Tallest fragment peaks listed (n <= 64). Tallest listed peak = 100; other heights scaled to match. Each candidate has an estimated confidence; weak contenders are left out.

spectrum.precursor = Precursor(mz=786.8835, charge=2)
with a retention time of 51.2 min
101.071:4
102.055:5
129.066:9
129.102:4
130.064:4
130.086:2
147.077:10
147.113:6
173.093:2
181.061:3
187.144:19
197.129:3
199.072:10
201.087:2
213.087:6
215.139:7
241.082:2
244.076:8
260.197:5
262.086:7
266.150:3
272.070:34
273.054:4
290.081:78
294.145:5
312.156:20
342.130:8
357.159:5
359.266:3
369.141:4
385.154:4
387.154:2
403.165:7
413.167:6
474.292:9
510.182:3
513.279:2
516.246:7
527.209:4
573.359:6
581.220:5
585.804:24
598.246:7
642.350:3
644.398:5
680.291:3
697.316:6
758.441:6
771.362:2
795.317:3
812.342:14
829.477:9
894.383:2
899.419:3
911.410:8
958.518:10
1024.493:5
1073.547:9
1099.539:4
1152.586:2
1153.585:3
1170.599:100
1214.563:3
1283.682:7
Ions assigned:
147.113  y1 +K
260.197  y2 +L
359.266  y3 +V
474.292  y4 +D
573.359  y5 +V
644.398  y6 +A
758.441  y7 +N
829.477  y8 +A
958.518  y9 +E
1073.547  y10 +D
1170.599  y11 +P
585.804  y11²⁺
1283.682  y12 +I
642.350  y12²⁺
290.081  b2 +EC[+57.0215]
403.165  b3 +I
129.102  y1-H2O
130.086  y1-NH3
1152.586  y11-H2O
272.070  b2-H2O
385.154  b3-H2O
102.055  a1
262.086  a2
173.093  int. EA-CO
201.087  int. EA
213.087  int. PD
342.130  int. PDE
413.167  int. PDEA
527.209  int. PDEAN
598.246  int. PDEANA
1153.585  y11-H2O+i
Call: EC[+57.0215]IPDEANAVDVLK
Estimated probability: 0.99
Other contenders: none
Modified residues: carbamidomethylation on C2
Molecular formula: C66H109N17O25S
Precursor error: +1.5 ppm
Intensity explained: 67%
Cleavages seen: 12 of 13
Source protein: Cuticle collagen 1-like (LOC116299669, A0A6P8IDG1)
Observed mass: 1571.752 Da
Cleavage: one end was not made by the enzyme

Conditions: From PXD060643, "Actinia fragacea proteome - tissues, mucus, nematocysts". The sample was sourced from Actinia fragacea. The sample: extract: SDT buffer protein extract, trypsin digest. Enzyme: trypsin. Spectra from Q Exactive HF, fragmentation method HCD.